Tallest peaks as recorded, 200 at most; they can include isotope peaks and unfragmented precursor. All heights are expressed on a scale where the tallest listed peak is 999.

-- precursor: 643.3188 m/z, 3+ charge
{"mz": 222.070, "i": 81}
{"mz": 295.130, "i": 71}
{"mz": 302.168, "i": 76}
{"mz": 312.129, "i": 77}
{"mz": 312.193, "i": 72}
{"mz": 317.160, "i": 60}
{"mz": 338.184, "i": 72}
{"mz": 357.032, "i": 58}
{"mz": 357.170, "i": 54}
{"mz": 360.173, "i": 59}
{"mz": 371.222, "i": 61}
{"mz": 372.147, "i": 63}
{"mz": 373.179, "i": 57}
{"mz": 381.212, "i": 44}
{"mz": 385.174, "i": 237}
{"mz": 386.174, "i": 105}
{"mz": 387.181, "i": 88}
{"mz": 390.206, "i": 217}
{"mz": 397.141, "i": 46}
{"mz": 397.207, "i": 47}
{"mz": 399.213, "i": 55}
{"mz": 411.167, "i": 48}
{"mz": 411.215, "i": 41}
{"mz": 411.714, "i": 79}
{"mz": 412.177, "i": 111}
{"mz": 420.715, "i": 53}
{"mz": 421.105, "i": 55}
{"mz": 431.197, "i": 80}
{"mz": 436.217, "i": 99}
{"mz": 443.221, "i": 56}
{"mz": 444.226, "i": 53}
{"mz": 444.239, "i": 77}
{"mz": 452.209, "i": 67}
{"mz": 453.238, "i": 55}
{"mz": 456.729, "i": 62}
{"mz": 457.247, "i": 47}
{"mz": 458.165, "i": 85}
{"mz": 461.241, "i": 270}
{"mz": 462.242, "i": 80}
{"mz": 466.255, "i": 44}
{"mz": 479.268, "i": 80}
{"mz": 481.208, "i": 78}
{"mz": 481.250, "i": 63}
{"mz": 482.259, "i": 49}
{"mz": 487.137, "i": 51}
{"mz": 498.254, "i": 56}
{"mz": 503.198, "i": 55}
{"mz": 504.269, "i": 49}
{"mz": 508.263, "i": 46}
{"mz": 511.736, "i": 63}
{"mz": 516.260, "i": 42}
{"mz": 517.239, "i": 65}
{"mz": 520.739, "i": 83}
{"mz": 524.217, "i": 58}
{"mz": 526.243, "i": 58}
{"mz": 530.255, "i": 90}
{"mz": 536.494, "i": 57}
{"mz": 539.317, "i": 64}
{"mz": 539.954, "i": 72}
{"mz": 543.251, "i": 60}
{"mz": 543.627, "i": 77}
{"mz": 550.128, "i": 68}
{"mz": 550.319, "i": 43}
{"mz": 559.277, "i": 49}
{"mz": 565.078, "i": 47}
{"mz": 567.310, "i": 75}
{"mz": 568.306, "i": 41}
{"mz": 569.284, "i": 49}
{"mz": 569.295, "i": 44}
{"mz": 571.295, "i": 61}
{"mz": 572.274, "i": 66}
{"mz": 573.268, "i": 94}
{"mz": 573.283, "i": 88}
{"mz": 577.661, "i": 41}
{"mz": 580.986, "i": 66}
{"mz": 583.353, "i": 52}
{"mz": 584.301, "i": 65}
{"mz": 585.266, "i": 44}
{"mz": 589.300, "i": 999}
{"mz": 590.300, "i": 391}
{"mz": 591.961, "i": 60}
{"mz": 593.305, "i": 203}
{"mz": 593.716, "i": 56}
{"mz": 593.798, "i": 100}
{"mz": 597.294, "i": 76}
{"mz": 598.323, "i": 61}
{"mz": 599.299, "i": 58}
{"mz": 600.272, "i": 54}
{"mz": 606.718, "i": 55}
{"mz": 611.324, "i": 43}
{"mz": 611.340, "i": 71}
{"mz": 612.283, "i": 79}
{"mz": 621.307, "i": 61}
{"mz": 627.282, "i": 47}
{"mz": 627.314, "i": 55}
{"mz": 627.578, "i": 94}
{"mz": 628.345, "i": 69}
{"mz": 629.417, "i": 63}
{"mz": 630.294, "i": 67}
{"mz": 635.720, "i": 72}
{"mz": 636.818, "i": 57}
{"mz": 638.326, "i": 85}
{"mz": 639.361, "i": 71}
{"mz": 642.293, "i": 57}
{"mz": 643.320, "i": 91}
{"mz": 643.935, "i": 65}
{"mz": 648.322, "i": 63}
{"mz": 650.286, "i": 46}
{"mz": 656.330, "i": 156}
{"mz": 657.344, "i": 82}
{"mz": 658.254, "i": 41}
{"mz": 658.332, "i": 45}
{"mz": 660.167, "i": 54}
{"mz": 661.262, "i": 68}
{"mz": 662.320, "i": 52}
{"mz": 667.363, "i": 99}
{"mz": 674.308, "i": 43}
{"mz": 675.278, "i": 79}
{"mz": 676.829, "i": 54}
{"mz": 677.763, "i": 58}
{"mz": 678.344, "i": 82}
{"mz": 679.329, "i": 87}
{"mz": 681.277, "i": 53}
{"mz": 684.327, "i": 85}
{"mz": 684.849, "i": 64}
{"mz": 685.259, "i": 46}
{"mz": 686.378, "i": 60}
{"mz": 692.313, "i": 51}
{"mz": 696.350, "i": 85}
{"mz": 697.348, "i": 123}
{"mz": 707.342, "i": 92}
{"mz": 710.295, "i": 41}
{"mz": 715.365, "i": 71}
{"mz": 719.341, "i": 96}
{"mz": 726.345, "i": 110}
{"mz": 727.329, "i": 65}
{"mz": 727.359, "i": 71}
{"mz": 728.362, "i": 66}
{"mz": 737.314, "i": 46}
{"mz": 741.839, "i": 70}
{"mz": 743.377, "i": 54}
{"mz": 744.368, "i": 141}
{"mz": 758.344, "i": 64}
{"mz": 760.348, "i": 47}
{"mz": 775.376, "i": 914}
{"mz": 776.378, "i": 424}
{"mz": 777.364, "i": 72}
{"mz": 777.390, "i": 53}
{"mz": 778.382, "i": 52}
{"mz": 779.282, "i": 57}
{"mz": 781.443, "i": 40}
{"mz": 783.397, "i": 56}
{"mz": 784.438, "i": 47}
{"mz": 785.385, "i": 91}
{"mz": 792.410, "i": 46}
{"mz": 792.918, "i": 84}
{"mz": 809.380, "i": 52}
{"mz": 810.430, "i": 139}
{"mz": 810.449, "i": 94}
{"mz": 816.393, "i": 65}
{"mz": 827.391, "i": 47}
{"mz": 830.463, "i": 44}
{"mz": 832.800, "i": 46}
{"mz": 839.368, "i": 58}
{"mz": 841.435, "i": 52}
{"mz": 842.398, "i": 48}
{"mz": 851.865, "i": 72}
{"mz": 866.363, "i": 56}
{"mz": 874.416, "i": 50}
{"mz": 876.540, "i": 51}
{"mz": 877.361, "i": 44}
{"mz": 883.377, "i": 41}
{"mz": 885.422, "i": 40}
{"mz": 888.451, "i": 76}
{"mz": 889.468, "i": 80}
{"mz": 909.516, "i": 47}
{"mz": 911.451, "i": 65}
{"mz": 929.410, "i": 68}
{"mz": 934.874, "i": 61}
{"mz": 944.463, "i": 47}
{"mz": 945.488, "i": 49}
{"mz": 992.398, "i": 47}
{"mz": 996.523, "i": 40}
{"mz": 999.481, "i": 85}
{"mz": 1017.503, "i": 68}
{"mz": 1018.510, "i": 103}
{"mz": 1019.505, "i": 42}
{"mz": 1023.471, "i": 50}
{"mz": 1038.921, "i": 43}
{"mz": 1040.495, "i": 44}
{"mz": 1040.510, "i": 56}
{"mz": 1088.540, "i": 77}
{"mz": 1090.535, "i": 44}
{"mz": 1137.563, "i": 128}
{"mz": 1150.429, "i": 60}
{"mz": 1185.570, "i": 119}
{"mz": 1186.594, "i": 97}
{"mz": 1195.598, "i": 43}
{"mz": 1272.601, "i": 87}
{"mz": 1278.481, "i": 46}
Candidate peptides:
1) VNMPTLSPAELWQATNR (very high, 99%)
Modifications: none
Molecular formula: C84H134N24O26S
Calculated monoisotopic mass: 1926.9622 Da
Mass error: -14.3 ppm
Explained intensity: 34%
Stretches of unproven order: V1-M3, P4-T5, T15-R17
Peaks accounted for: 390.206 (y3); 461.241 (y4); 589.300 (y5); 775.376 (y6); 888.451 (y7); 1017.503 (y8); 1088.540 (y9); 593.305 (y10^2+); 636.818 (y11^2+); 792.410 (y14^2+); 543.251 (b5); 656.330 (b6); 743.377 (b7); 911.451 (b9); 1040.495 (b10); 373.179 (y3-17); 571.295 (y5-18); 572.274 (y5-17); 758.344 (y6-17); 436.217 (y7-17^2+); 999.481 (y8-18); 684.849 (y12-17^2+); 783.397 (y14-18^2+); 638.326 (b6-18); 726.345 (b7-17); 1023.471 (b10-17); 317.160 (a3); 628.345 (a6); 643.320 (p^3+); 302.168 (internal TLS); 567.310 (internal PTLSPA); 597.294 (internal PAELW); 462.242 (y4 M+1); 590.300 (y5 M+1); 776.378 (y6 M+1); 792.918 (y14^2+ M+1)

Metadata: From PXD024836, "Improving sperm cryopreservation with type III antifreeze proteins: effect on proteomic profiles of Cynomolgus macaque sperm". Sample details: organism: Macaca fascicularis; material: sperm. Proteolysis: trypsin. The measurements were made on timsTOF Pro.